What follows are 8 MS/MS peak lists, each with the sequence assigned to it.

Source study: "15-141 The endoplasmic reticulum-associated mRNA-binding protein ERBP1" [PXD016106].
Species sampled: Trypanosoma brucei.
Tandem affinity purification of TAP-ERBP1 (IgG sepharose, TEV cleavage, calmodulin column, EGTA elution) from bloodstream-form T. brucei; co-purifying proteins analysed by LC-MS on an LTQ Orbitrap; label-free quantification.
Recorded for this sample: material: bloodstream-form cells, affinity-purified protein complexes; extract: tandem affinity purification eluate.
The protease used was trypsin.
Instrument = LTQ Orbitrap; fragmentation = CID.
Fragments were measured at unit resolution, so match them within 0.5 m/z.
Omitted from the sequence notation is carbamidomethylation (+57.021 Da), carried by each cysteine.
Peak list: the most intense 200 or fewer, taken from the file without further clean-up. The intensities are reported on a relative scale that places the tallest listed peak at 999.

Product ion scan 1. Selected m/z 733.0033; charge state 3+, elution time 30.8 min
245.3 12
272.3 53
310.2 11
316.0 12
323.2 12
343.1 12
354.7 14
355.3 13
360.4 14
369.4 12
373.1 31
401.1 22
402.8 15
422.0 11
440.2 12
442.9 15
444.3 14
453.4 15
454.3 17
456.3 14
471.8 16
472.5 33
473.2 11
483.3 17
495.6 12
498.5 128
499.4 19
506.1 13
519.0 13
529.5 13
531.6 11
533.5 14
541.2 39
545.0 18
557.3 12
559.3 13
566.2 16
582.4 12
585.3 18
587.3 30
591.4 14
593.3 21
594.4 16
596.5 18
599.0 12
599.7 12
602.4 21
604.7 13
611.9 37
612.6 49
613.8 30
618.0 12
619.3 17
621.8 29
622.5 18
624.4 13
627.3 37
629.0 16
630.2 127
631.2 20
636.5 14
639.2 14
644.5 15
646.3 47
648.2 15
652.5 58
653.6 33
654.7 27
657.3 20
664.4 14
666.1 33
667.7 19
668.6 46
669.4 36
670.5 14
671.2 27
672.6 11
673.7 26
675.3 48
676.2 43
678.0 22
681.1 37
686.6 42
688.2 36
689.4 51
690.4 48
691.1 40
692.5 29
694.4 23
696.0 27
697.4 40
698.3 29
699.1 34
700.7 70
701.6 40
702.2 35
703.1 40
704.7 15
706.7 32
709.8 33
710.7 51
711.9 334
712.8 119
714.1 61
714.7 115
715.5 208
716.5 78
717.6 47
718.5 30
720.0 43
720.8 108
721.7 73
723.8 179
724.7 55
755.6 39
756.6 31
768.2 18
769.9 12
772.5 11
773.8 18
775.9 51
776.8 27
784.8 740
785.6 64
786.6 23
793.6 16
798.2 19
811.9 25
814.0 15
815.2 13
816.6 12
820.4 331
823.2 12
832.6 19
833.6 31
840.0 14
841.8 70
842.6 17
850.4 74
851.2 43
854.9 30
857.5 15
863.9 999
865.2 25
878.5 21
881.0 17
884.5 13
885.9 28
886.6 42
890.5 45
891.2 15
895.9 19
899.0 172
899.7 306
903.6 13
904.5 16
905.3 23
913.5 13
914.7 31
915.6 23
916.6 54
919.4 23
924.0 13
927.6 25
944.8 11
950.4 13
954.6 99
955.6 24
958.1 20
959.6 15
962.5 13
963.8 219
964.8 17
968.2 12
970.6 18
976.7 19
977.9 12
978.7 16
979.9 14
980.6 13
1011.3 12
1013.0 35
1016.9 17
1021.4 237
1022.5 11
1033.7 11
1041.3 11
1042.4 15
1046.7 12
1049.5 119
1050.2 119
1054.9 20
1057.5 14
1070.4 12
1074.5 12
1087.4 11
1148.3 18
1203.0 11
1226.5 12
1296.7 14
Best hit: VGDEASAPVERDSEQEPEPR
Estimated confidence: 99%
Mass error: -2.3 ppm; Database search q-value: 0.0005; Taxon: Trypanosoma brucei
Fragment ions: 863.9 (y15++) | 784.8 (y13++) | 1021.4 (y18++) | 963.8 (y17++ or b18++) | 899.0 (b17++ or y16++) | 498.5 (y4+) | 630.2 (b7+) | 1049.5 (y19++) | 954.6 (b18-H2O++ or y17-H2O++) | 627.3 (y5+) | 621.8 (y10++) | 631.2 (b7+ isotope) | 499.4 (y4+ isotope)

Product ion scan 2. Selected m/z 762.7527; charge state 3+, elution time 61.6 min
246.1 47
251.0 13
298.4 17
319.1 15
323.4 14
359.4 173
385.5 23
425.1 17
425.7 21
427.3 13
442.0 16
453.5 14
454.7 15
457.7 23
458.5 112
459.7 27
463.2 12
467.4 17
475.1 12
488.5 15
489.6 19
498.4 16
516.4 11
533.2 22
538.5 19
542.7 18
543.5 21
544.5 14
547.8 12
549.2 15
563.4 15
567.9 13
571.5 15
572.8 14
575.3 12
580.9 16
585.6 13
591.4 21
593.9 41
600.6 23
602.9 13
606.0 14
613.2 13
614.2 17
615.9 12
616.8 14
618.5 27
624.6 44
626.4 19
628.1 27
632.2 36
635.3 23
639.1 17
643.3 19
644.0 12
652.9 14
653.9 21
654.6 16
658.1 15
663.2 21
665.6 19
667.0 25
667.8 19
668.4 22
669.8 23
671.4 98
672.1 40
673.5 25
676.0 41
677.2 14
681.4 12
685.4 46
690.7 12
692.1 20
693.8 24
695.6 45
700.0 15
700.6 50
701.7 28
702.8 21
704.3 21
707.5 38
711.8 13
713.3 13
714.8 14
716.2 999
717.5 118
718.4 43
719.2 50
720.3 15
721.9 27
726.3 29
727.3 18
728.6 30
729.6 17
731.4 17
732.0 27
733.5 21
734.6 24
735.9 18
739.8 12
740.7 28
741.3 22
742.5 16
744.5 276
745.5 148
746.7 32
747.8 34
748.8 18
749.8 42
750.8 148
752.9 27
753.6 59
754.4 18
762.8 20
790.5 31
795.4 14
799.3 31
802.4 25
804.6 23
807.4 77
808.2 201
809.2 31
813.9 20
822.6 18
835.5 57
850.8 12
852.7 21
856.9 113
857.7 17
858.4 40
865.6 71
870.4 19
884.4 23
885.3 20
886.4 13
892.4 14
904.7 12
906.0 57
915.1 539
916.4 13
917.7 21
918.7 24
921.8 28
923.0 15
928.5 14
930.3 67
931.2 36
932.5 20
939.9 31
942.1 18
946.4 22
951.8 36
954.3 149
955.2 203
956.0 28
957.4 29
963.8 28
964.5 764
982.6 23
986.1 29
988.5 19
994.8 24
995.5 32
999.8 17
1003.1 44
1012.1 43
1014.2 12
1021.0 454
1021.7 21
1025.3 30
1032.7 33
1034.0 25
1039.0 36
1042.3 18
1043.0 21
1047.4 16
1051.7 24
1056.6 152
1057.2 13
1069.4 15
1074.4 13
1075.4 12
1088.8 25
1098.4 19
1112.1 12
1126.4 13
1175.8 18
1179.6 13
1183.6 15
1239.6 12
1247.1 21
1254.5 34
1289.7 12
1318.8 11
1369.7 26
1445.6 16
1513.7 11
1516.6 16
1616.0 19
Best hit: IALSGGGPLSTATQDFVNVVLAR
Estimated confidence: 99%
Mass error: -0.7 ppm; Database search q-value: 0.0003; Taxon: Trypanosoma brucei
Fragment ions: 964.5 (b20++) | 915.1 (b19++) | 1021.0 (b21++) | 808.2 (b17++ or y15-H2O++) | 359.4 (y3+) | 1056.6 (b22++) | 954.3 (b11+) | 717.5 (y13++) | 458.5 (y4+) | 671.4 (y6+) | 246.1 (y2+) | 1254.5 (b14+) | 1032.7 (y9+) | 459.7 (y4+ isotope) | 1369.7 (b15+) | 667.0 (y12++) | 1051.7 (y21++) | 635.3 (b8-H2O+) | 917.7 (y8+)

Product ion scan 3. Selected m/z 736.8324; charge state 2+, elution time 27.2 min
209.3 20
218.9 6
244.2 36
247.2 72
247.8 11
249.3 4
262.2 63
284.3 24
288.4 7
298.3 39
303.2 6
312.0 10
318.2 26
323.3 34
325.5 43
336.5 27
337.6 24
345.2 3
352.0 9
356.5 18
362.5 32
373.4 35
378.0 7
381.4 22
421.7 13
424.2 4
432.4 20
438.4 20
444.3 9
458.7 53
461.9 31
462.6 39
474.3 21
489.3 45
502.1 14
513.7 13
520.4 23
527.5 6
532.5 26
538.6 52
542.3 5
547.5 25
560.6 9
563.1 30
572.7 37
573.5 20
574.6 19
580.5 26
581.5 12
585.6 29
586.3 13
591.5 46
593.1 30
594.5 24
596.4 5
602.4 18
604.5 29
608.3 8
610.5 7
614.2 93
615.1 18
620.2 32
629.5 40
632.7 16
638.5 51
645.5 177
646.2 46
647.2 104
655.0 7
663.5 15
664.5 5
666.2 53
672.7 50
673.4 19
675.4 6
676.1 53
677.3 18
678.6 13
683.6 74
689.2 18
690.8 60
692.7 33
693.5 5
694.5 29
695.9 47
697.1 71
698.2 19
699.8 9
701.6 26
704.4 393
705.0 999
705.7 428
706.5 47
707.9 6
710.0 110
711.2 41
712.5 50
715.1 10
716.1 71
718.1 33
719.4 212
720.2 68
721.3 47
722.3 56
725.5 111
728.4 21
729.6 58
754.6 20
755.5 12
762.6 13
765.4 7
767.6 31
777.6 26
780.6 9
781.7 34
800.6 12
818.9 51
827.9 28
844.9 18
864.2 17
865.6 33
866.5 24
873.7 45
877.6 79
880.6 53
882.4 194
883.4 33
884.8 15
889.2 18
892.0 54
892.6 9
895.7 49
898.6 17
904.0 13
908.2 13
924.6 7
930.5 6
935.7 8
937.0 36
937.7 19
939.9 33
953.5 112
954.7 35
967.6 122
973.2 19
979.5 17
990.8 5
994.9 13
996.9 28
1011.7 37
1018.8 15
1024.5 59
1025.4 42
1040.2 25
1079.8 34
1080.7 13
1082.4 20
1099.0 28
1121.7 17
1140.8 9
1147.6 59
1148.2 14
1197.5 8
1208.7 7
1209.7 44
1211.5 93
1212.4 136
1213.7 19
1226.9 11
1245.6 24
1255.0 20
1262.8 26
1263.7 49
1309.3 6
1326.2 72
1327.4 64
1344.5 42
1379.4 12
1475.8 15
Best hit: M(+15.99)VSDAAKYEAEDK
Estimated confidence: 99%
Mass error: +0.1 ppm; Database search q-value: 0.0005
Fragment ions: 719.4 (b7+) | 882.4 (y7+ or b8+) | 953.5 (y8+) | 614.2 (y11++) | 1211.5 (b11+) | 247.2 (b2+) | 720.2 (b7+ isotope) | 262.2 (y2+) | 1024.5 (y9+) | 1025.4 (y9+ isotope) | 244.2 (y2-H2O+) | 520.4 (b5+)

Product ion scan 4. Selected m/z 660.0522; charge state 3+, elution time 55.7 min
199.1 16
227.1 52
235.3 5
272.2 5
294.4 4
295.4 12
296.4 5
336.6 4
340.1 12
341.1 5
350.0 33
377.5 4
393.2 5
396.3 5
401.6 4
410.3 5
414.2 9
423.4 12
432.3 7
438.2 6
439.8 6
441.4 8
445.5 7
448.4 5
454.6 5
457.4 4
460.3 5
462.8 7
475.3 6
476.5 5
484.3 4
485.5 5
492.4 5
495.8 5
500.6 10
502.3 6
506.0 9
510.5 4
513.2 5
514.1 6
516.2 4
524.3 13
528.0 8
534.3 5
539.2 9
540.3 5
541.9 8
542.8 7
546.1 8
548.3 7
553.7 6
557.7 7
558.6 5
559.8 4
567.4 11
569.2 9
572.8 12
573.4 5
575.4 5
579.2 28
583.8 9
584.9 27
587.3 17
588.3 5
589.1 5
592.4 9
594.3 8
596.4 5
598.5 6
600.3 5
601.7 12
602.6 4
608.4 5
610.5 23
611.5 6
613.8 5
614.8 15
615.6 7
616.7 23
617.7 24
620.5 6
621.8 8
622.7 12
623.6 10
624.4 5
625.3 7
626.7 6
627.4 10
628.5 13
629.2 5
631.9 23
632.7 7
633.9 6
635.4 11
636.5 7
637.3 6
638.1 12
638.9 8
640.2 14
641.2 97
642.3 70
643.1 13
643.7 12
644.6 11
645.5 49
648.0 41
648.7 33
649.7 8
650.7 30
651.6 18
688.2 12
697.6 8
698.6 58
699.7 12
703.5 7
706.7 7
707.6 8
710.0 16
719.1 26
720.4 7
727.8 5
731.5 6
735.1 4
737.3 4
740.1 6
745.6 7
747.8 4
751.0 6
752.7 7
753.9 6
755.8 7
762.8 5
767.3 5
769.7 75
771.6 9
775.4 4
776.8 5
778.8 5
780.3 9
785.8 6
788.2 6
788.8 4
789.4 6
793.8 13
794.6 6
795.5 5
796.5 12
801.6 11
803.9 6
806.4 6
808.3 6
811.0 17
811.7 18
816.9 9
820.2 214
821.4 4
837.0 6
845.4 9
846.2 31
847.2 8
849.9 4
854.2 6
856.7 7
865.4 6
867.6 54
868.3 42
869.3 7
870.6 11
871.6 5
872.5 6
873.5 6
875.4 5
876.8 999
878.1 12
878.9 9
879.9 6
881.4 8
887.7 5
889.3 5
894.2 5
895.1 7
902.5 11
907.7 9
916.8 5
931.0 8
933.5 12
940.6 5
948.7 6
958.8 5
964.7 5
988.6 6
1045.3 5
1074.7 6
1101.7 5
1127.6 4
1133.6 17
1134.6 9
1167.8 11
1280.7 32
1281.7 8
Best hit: LIITTEPHDLFPTVLLR
Estimated confidence: 99%
Mass error: +2.5 ppm; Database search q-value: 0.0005; Taxon: Trypanosoma brucei
Fragment ions: 876.8 (y15++) | 820.2 (y14++) | 641.2 (b11++) | 769.7 (y13++) | 698.6 (y6+) | 867.6 (y15-H2O++) | 227.1 (b2+) | 645.5 (y11-H2O++) | 350.0 (y6++) | 1280.7 (b11+) | 846.2 (b15++) | 584.9 (y15+++) | 719.1 (y12++) | 631.9 (b11-H2O++) | 699.7 (y6+ isotope) | 1281.7 (b11+ isotope)

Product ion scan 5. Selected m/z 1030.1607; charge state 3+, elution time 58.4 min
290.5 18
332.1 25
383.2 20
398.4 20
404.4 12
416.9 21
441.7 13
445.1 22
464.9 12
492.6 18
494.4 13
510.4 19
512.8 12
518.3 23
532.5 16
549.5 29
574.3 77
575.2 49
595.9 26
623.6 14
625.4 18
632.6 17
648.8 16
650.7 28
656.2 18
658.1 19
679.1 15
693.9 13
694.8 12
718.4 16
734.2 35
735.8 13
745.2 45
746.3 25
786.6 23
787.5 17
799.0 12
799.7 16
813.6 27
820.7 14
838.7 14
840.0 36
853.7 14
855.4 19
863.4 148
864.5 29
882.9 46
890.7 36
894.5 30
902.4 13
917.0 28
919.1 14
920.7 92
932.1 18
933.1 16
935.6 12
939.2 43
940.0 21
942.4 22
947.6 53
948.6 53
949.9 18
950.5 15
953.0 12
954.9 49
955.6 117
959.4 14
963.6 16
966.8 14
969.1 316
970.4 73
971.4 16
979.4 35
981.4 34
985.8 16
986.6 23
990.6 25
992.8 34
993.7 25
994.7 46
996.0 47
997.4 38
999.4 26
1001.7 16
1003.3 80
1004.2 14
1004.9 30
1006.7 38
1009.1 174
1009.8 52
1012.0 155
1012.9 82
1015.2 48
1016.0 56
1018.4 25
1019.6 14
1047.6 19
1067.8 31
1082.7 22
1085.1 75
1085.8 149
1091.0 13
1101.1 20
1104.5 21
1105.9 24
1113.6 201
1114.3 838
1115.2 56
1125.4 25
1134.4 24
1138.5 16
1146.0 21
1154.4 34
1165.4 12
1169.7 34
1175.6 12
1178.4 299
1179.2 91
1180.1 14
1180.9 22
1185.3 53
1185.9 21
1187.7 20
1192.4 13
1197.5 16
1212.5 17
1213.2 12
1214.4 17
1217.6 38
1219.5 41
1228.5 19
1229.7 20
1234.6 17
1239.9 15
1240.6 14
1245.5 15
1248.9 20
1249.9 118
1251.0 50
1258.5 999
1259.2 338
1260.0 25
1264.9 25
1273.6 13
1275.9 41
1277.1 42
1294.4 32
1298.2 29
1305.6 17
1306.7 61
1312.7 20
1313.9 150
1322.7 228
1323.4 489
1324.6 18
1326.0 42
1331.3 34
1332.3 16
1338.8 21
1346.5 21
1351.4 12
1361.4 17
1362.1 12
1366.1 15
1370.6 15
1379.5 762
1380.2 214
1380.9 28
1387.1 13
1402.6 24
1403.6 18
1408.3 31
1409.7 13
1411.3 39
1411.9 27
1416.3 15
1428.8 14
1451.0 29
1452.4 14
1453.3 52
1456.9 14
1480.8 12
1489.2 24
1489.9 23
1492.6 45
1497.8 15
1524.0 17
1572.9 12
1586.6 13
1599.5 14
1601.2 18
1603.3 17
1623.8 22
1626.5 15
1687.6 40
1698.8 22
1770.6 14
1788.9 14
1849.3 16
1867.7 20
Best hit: ALM(+15.99)LECEGFEQYISGVILHDETVYQK
Estimated confidence: 90%
Mass error: +1.1 ppm; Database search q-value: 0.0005; Taxon: Trypanosoma brucei
Fragment ions: 1258.5 (y21++) | 1379.5 (y23++) | 969.1 (y24+++) | 1178.4 (y20++ or b10-H2O+) | 1322.7 (y22++) | 1113.6 (y19++) | 1012.0 (y17++) | 1313.9 (y22-H2O++) | 863.4 (b7+) | 574.3 (b5+) | 1085.1 (y18++) | 1687.6 (b14+) | 734.2 (b6+) | 332.1 (b3+)

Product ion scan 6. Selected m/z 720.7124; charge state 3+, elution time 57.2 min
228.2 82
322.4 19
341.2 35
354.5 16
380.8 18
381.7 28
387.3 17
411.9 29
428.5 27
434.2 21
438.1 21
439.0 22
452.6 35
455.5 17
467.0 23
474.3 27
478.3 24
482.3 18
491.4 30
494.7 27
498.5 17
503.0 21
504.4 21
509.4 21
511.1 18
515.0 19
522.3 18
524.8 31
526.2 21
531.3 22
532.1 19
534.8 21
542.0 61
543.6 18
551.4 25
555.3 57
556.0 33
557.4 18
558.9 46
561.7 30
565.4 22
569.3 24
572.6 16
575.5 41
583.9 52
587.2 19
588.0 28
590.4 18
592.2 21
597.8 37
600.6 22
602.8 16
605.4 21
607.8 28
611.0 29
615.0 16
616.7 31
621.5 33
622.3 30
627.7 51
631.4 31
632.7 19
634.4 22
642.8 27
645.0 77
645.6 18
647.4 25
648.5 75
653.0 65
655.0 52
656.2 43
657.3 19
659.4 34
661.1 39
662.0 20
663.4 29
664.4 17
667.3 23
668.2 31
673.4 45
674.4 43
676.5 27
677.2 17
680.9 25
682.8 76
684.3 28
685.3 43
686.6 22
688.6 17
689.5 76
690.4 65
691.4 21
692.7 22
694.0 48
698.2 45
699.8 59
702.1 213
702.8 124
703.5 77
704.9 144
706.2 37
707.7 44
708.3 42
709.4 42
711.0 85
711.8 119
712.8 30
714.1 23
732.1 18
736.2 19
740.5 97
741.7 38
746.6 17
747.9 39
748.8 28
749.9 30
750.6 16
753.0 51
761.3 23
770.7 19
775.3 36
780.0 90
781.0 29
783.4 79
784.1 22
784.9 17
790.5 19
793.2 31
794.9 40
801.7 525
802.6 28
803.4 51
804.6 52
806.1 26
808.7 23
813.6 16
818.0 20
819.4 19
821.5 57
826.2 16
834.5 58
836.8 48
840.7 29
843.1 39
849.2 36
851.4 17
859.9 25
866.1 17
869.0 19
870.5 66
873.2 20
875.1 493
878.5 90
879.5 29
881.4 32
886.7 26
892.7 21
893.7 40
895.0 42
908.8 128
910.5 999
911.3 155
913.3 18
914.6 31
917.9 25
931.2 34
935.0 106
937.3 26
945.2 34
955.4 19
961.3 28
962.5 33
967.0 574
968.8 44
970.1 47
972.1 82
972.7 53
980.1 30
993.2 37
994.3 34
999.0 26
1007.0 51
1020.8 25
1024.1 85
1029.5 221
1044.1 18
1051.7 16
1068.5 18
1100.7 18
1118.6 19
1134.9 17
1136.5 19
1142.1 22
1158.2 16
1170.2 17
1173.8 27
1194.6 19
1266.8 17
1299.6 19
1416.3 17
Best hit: INIAM(+15.99)PYLIQAIHDFTQR
Estimated confidence: 99%
Mass error: -2.0 ppm; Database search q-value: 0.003; Taxon: Trypanosoma brucei
Fragment ions: 910.5 (y15++) | 967.0 (y16++) | 801.7 (y13++) | 875.1 (y14++) | 1024.1 (y17++) | 228.2 (b2+) | 803.4 (y6+) | 341.2 (b3+) | 551.4 (y4+)

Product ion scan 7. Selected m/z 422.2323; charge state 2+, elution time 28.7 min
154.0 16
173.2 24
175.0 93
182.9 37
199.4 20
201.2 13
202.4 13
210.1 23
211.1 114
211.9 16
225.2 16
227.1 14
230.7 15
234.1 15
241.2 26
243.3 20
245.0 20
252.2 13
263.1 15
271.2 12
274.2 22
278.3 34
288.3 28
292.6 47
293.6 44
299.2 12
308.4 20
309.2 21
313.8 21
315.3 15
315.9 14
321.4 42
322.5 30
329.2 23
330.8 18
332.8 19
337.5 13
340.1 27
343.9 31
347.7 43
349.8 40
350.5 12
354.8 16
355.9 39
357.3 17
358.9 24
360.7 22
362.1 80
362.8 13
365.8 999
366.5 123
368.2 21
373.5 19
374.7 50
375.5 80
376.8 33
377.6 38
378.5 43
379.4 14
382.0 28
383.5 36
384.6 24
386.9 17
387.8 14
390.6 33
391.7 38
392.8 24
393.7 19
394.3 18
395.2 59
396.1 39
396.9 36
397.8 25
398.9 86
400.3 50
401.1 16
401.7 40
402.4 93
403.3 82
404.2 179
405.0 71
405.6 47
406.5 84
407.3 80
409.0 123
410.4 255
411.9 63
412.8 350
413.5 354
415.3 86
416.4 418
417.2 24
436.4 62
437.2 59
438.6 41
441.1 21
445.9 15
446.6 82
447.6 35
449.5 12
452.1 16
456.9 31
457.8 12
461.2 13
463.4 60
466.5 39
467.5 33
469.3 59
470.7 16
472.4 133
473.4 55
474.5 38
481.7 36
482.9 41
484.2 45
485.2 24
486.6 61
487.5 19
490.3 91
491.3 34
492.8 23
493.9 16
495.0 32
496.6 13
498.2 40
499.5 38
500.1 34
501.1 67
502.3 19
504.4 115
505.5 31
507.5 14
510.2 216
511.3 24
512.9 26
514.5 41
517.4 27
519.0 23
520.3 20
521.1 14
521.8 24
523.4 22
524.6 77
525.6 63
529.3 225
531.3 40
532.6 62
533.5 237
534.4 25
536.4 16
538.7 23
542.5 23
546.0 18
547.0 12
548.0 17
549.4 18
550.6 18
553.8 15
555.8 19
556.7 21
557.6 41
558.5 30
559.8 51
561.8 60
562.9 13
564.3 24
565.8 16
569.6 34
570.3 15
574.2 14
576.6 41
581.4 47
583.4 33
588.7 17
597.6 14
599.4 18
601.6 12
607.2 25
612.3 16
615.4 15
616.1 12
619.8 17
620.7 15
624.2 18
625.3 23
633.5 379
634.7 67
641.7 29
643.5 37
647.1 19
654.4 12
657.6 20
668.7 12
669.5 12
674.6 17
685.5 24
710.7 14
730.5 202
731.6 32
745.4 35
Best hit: LPEETVR
Estimated confidence: 85%
Mass error: +0.3 ppm; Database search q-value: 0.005; Taxon: Trypanosoma brucei
Fragment ions: 365.8 (y6++) | 633.5 (y5+) | 413.5 (parent-H2O++) | 730.5 (y6+) | 504.4 (y4+) | 211.1 (b2+) | 175.0 (y1+) | 375.5 (y3+) | 634.7 (y5+ isotope) | 469.3 (b4+) | 731.6 (y6+ isotope) | 505.5 (y4+ isotope) | 274.2 (y2+)

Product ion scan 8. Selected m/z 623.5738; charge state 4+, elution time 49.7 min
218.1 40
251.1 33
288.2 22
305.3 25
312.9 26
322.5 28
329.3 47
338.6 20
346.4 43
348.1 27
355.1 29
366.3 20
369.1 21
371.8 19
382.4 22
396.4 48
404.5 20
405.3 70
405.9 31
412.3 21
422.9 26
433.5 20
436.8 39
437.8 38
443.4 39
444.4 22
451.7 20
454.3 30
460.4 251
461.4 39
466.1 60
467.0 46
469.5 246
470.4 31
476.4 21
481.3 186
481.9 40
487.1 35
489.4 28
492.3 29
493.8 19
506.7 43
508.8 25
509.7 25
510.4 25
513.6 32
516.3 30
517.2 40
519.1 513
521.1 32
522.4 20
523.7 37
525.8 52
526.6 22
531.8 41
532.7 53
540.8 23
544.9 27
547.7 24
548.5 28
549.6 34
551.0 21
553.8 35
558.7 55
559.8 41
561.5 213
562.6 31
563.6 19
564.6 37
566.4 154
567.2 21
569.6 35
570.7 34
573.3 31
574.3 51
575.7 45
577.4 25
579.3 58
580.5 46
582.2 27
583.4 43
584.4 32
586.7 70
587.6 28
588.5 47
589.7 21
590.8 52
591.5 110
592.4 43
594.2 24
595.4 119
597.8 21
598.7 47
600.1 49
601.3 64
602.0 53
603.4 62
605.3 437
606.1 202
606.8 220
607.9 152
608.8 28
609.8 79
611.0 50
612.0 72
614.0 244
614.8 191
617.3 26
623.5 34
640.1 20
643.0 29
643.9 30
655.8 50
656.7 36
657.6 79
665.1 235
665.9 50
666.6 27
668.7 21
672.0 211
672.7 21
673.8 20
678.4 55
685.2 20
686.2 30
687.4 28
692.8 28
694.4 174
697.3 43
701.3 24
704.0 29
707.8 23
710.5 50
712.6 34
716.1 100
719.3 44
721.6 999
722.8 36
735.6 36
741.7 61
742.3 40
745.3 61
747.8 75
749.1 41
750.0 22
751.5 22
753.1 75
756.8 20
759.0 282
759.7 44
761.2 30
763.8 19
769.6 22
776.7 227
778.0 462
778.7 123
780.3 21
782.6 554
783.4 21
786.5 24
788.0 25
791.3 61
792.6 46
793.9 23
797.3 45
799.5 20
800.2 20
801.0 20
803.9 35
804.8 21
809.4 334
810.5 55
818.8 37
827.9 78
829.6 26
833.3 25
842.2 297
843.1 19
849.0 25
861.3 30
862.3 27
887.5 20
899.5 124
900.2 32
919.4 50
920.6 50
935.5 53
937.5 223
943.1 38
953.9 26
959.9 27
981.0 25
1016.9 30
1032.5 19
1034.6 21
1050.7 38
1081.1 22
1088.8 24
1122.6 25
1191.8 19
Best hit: HIPFRNSVLTYLLQDSM(+15.99)GGQAK
Estimated confidence: 99%
Mass error: -1.1 ppm; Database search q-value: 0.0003; Taxon: Trypanosoma brucei
Fragment ions: 721.6 (b12++) | 782.6 (b21+++) | 519.1 (b13+++) | 778.0 (b13++) | 809.4 (y8+) | 842.2 (b14++) | 759.0 (b20+++) | 460.4 (y5+) | 469.5 (y9++) | 665.1 (b11++) | 937.5 (y9+) | 694.4 (y7+) | 899.5 (b15++) | 810.5 (y8+ isotope) | 461.4 (y5+ isotope)